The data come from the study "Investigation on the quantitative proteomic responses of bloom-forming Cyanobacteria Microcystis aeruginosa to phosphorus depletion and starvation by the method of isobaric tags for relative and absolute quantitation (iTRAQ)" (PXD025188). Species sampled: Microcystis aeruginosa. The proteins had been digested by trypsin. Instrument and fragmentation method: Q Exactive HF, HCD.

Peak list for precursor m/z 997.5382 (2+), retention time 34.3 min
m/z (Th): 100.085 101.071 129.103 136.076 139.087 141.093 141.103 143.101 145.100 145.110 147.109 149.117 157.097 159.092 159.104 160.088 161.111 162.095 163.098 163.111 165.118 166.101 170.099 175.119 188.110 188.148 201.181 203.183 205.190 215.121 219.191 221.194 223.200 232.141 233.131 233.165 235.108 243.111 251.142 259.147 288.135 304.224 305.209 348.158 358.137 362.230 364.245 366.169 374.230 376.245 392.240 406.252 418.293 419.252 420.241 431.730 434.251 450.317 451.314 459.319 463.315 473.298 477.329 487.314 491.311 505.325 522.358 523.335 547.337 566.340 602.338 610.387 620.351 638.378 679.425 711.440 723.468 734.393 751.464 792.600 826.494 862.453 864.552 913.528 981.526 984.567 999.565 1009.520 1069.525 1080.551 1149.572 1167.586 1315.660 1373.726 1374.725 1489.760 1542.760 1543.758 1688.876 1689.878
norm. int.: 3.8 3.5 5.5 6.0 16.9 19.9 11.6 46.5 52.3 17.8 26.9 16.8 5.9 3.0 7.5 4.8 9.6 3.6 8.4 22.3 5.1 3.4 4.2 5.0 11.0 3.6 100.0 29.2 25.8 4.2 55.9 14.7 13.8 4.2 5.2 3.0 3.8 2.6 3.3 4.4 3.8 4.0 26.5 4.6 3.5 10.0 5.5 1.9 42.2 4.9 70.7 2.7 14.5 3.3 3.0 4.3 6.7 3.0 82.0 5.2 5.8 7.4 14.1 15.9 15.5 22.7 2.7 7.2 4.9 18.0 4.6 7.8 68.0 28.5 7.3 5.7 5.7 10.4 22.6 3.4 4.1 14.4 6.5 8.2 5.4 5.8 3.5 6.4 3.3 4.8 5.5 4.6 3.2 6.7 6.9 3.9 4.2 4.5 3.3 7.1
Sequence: (itraq8)-SLN(deam)NQFASFIDK(itraq8) at M+1 (90%)
Calculated monoisotopic mass: 1992.0778 Da; Backbone bonds with an ion: 11 of 11; Organism: Homo sapiens; Order not shown by the fragments: none
Explained peaks: 451.314 = y(1); 392.240 = b(1); 620.351 = b(3); 305.209 = cleaved tag; 505.325 = b(2); 566.340 = y(2); 487.314 = b(2)-H2O; 862.453 = b(5); 477.329 = a(2); 734.393 = b(4); 913.528 = y(5); 679.425 = y(3); 1374.725 = y(9) M+1; 1373.726 = y(9); 1009.520 = b(6); 984.567 = y(6); 1149.572 = b(8)-H2O; 364.245 = a(1); 981.526 = a(6); 1080.551 = b(7); 602.338 = b(3)-H2O; 1167.586 = b(8); 1543.758 = b(11) M+1; 1542.760 = b(11); 826.494 = y(4); 101.071 = Imm-Q